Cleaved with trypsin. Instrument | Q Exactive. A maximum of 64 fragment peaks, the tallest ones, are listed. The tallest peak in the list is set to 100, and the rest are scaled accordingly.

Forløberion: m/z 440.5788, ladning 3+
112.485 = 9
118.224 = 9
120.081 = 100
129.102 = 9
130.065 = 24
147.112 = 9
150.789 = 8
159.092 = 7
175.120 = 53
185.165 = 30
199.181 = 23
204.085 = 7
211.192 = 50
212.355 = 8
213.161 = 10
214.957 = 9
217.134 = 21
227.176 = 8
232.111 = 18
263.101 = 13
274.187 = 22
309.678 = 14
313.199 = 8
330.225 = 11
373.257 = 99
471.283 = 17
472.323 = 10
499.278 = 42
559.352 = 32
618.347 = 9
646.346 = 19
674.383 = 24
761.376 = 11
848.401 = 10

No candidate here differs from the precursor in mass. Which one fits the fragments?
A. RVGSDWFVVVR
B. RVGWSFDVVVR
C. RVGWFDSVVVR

Which one? C, RVGWFDSVVVR.

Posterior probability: 99%
Fragment assignments: b(2)-NH3(2+) (120.081), imm. W (159.092), y(1) (175.120), int. FD (263.101), y(2) (274.187), b(3) (313.199), y(3) (373.257), a(4) (471.283), y(4) (472.323), b(4) (499.278), y(5) (559.352), a(5) (618.347), b(5) (646.346), y(6) (674.383), b(6) (761.376), b(7) (848.401)